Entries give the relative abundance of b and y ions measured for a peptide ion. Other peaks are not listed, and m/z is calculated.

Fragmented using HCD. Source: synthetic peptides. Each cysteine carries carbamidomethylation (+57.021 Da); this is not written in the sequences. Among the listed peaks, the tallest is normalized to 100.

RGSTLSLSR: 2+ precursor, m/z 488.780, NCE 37
175.119 100 y1
258.150 4 b5^2+
262.151 10 y2
301.162 3 b3
301.666 3 b6^2+
358.208 7 b7^2+
375.235 7 y3
401.725 2 b8^2+
402.210 12 b4
462.267 18 y4
515.294 25 b5
575.351 16 y5
602.326 60 b6
676.399 14 y6
715.410 33 b7
763.431 22 y7
802.442 30 b8
820.452 78 y8

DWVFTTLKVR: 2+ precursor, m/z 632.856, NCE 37
175.119 14 y1
274.187 5 y2
302.114 100 b2
308.711 2 y5^2+
359.235 4 y6^2+
401.182 11 b3
402.282 8 y3
432.769 6 y7^2+
482.303 2 y8^2+
515.366 10 y4
616.414 21 y5
717.462 49 y6
864.530 96 y7
963.599 39 y8

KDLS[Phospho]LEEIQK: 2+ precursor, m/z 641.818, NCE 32
147.113 100 y1
244.129 51 b2
275.171 71 y2
357.213 40 b3
388.255 56 y3
517.298 51 y4
637.296 4 b5
646.341 44 y5
759.425 36 y6
766.338 20 b6
895.381 62 b7
926.423 16 y7
1008.465 27 b8
1136.523 11 b9
1154.534 13 y9

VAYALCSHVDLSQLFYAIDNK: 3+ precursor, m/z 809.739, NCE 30
147.113 21 y1
171.113 63 b2
261.156 80 y2
334.176 47 b3
376.183 68 y3
405.213 20 b4
489.267 44 y4
518.297 17 b5
560.304 69 y5
615.303 20 b11^2+
658.819 6 b12^2+
722.848 6 b13^2+
723.367 99 y6
870.436 100 y7
902.419 9 b8
955.459 10 y16^2+
983.520 51 y8
1001.487 7 b9
1012.001 28 y17^2+
1047.520 41 y18^2+
1116.514 20 b10
1129.052 48 y19^2+
1164.570 25 y20^2+
1198.610 17 y10
1229.598 7 b11
1311.694 6 y11
1426.721 22 y12
1444.689 9 b13

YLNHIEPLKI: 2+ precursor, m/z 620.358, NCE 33
132.102 49 y1
260.197 96 y2
277.155 45 b2
434.222 25 b7^2+
470.334 32 y4
482.285 25 y8^2+
528.257 51 b4
599.376 19 y5
641.341 64 b5
770.383 100 b6
867.436 25 b7
980.520 86 b8

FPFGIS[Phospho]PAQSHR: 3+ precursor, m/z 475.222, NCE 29
175.119 33 y1
245.128 44 b2
264.138 18 y4^2+
312.178 21 y2
348.183 40 y6^2+
399.210 98 y3
516.735 15 y9^2+
527.268 100 y4
598.306 31 y5
695.358 28 y6

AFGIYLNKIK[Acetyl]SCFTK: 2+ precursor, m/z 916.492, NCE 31
147.113 12 y1
219.113 33 b2
248.160 25 y2
276.134 100 b3
389.218 29 b4
395.229 15 y3
527.292 2 y8^2+
552.282 17 b5
555.260 19 y4
584.313 10 y9^2+
640.855 9 y10^2+
642.292 53 y5
665.366 7 b6
722.387 45 y11^2+
778.929 12 y12^2+
779.409 7 b7
807.440 36 y13^2+
812.397 61 y6
880.974 14 y14^2+
907.504 23 b8
925.481 55 y7
1020.588 12 b9
1053.576 37 y8
1167.619 82 y9
1190.693 12 b10
1277.725 2 b11
1280.703 51 y10
1443.766 69 y11
1613.872 8 y13

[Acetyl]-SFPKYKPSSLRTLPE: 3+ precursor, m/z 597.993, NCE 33
148.060 3 y1
245.113 100 y2
277.118 2 b2
358.197 1 y3
374.171 2 b3
445.742 4 b7^2+
500.277 18 y9^2+
502.266 2 b4
564.325 5 y10^2+
589.316 4 b10^2+
615.346 8 y5
645.856 5 y11^2+
665.329 10 b5
667.367 3 b11^2+
709.904 19 y12^2+
717.891 6 b12^2+
728.430 9 y6
758.430 45 y13^2+
774.433 35 b13^2+
793.424 5 b6
815.462 15 y7
831.964 3 y14^2+
902.494 23 y8
999.547 50 y9
1127.642 5 y10
1290.705 4 y11

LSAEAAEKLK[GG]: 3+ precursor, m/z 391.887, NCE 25
131.081 35 y1^2+
201.123 45 b2
261.156 23 y1
272.160 2 b3
351.711 5 y5^2+
374.240 23 y2
387.229 7 y6^2+
401.203 9 b4
451.751 6 y7^2+
472.240 10 b5
487.269 7 y8^2+
502.335 23 y3
631.377 55 y4
702.414 77 y5
773.452 100 y6
800.415 10 b8
902.494 27 y7
913.499 3 b9

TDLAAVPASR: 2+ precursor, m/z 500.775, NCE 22
217.082 32 b2
330.166 46 b3
392.737 20 y8^2+
401.203 26 b4
430.241 100 y4
472.240 25 b5
529.309 40 y5
571.309 18 b6
600.346 67 y6
671.383 47 y7
784.468 14 y8

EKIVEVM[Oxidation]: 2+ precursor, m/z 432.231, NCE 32
166.053 100 y1
258.145 9 b2
265.122 21 y2
371.229 11 b3
470.297 7 b4
599.340 6 b5

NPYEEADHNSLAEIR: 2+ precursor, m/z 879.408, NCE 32
175.119 35 y1
212.103 25 b2
288.203 78 y2
375.166 49 b3
417.246 14 y3
470.254 15 y8^2+
488.283 23 y4
504.209 24 b4
527.767 4 y9^2+
563.286 9 y10^2+
601.367 13 y5
627.807 13 y11^2+
633.251 16 b5
688.399 31 y6
692.329 16 y12^2+
704.289 8 b6
773.860 39 y13^2+
802.442 51 y7
819.316 9 b7
822.387 74 y14^2+
939.501 100 y8
956.374 10 b8
1054.528 52 y9
1070.417 8 b9
1125.565 56 y10
1157.449 3 b10
1254.607 56 y11
1270.533 3 b11
1383.650 67 y12
1470.613 8 b13
1546.713 23 y13